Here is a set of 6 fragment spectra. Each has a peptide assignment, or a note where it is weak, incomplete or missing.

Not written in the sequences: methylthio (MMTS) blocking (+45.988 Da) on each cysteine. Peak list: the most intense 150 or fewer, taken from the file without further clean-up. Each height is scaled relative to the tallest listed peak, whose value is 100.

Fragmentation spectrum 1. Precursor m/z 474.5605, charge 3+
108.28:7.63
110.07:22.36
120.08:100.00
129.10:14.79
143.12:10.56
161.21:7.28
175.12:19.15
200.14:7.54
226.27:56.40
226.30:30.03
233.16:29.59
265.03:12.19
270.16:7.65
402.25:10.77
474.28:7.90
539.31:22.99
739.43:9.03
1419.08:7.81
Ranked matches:
- FICDASSLHQVR: probable
Mods: only the fixed ones; Elemental formula: C60H96N18O18S2; Share of listed intensity explained: 61%; Backbone bonds with an ion: 4 of 11; From protein: Translational activator of cytochrome c oxidase 1 (TACO1, Q9BSH4); Neutral mass: 1420.660 Da; Order taken from the database: F1-S6, S7-L8, Q10-V11
Identified fragments: immonium H = 110.07, immonium F = 120.08, y_1 = 175.12, a_2 = 233.16, internal-CD = 265.03, y_4 2+ = 270.16, y_3 = 402.25, y_4 = 539.31, y_6 = 739.43

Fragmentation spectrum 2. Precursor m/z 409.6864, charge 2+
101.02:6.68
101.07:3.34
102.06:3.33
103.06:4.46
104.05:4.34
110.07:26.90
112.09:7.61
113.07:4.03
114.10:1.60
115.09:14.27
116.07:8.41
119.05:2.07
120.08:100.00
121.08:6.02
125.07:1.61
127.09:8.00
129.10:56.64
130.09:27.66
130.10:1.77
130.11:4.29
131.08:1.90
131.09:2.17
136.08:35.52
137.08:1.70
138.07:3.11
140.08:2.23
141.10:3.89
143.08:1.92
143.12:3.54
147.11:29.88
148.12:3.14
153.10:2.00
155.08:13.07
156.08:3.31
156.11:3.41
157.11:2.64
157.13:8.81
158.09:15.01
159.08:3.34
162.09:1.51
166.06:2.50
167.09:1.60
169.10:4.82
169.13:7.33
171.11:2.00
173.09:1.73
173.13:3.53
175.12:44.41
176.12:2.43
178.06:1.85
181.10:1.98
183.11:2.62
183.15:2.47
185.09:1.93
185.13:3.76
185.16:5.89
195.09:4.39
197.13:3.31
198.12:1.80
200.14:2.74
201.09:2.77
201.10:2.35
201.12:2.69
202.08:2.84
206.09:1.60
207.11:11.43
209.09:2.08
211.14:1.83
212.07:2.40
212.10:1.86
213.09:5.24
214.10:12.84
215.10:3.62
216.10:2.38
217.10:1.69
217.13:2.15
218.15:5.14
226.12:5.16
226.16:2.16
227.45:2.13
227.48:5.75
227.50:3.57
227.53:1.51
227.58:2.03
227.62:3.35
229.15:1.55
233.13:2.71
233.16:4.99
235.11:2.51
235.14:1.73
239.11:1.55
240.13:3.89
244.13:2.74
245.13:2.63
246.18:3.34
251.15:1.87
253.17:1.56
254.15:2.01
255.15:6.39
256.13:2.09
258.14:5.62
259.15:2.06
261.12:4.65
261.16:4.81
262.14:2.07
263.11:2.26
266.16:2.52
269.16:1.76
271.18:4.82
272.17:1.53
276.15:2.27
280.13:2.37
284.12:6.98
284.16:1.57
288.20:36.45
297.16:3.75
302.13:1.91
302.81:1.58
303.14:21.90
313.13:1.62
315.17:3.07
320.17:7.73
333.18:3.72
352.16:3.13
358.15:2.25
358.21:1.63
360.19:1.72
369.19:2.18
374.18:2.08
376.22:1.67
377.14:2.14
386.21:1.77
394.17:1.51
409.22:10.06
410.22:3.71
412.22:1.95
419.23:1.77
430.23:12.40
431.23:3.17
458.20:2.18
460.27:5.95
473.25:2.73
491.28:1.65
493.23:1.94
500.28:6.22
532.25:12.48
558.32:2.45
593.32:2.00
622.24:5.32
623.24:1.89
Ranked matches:
- VPCSNPR: likely
Neutral mass: 817.358 Da
Identified fragments: immonium R-NH3 = 112.09, y_1-H2O = 157.11, y_1-NH3 = 158.09, a_2 = 169.13, y_1 = 175.12, y_1 iso1 = 176.12, b_2 = 197.13, y_2-NH3 = 255.15, y_2 = 272.17, y_3-NH3 = 369.19, y_3 = 386.21, y_4 = 473.25, y_5 = 622.24, y_5 iso1 = 623.24

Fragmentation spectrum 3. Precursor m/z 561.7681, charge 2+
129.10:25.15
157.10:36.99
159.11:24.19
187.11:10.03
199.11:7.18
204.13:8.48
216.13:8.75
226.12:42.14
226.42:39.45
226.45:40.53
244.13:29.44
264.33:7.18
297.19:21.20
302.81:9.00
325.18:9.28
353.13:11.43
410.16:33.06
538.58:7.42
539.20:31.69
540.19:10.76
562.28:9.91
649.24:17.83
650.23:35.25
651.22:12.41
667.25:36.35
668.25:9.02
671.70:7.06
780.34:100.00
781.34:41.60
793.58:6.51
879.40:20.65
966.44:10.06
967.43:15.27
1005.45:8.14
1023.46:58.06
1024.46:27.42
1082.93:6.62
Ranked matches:
- VGSVLQEGCGK: confident
Mods: only the fixed ones; Elemental formula: C45H79N13O16S2; Share of listed intensity explained: 74%; Backbone bonds with an ion: 9 of 10; From protein: Succinate dehydrogenase [ubiquinone] flavoprotein subunit, mitochondrial (SDHA, P31040); Neutral mass: 1121.522 Da; Order taken from the database: G10-K11
Identified fragments: a_2 = 129.10, b_2 = 157.10, y_2-NH3 = 187.11, y_2 = 204.13, a_3 = 216.13, b_3-H2O = 226.12, b_3 = 244.13, b_4-H2O = 325.18, y_3 = 353.13, y_4 = 410.16, y_5 = 539.20, y_5 iso1 = 540.19, y_6-H2O = 649.24, y_6-NH3 = 650.23, y_6 = 667.25, y_6 iso1 = 668.25, y_7 = 780.34, y_7 iso1 = 781.34, y_8 = 879.40, y_9 = 966.44, y_10-H2O = 1005.45, y_10 = 1023.46, y_10 iso1 = 1024.46

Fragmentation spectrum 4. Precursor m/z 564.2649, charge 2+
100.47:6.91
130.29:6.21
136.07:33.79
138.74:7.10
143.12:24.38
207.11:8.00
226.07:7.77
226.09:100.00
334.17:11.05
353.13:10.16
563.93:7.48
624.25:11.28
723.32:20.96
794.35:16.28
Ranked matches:
- GIYAVGDVCGK: probable
Mods: only the fixed ones; Elemental formula: C48H78N12O15S2; Share of listed intensity explained: 47%; Backbone bonds with an ion: 4 of 10; From protein: Glutathione reductase, mitochondrial (GSR, P00390); Neutral mass: 1126.515 Da; Order taken from the database: G1-Y3, G6-V8, C9-K11
Identified fragments: immonium Y = 136.07, a_2 = 143.12, b_3 = 334.17, y_3 = 353.13, y_6 = 624.25, y_7 = 723.32, y_8 = 794.35

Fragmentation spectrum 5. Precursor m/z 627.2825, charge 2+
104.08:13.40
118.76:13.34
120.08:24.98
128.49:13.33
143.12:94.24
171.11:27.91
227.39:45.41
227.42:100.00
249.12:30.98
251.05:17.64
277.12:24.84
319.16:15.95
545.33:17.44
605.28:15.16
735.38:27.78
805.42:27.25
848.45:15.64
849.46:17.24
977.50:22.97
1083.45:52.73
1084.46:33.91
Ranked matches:
- GICEMELLDGK: probable
Mods: only the fixed ones; Elemental formula: C51H88N12O18S3; Share of listed intensity explained: 41%; Backbone bonds with an ion: 4 of 10; From protein: Condensin complex subunit 1 (NCAPD2, Q15021); Neutral mass: 1252.550 Da; Order taken from the database: G1-I2, C3-E4, M5-E6, D9-K11
Identified fragments: a_2 = 143.12, b_2 = 171.11, y_3 = 319.16, y_5 = 545.33, y_7 = 805.42, y_9 = 1083.45, y_9 iso1 = 1084.46

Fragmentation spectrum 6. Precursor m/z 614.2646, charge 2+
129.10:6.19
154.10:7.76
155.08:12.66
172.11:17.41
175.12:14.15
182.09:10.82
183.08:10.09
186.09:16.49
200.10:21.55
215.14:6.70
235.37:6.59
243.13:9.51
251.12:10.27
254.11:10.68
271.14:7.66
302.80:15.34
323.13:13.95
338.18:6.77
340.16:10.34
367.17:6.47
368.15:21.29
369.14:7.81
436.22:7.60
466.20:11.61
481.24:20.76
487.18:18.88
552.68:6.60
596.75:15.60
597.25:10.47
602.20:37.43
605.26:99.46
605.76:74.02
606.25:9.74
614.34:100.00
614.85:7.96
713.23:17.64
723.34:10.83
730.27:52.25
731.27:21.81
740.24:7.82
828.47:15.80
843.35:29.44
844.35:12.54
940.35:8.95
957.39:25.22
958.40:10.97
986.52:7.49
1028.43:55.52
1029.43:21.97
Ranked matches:
- QAANLQDCYR: confident
Mods: only the fixed ones; Elemental formula: C49H78N16O17S2; Share of listed intensity explained: 68%; Backbone bonds with an ion: 8 of 9; From protein: DNA mismatch repair protein Msh2 (MSH2, P43246); Neutral mass: 1226.515 Da; Order taken from the database: Q1-A2
Identified fragments: a_2 = 172.11, y_1 = 175.12, b_2-H2O = 182.09, b_2-NH3 = 183.08, internal-AN = 186.09, b_2 = 200.10, b_3-NH3 = 254.11, b_3 = 271.14, y_2 = 338.18, b_4-H2O = 367.17, b_4-NH3 = 368.15, b_5-NH3 = 481.24, y_3 = 487.18, y_4 = 602.20, precursor-H2O 2+ = 605.26, precursor-H2O 2+ iso1 = 605.76, y_5-NH3 = 713.23, b_7-H2O = 723.34, y_5 = 730.27, y_5 iso1 = 731.27, y_6 = 843.35, y_6 iso1 = 844.35, y_7-NH3 = 940.35, y_7 = 957.39, y_7 iso1 = 958.40, y_8 = 1028.43, y_8 iso1 = 1029.43

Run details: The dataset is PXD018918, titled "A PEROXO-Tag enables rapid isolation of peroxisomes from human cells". Organism of origin: Homo sapiens. Sample details: strain: HEK293T; material: whole-cell lysate; extract: none (whole-cell digest); pool: Control-PEROXO and HA-PEROXO cells combined, high pH fractionated. Proteins were subjected to digestion with trypsin. The instrument used was Q Exactive HF-X.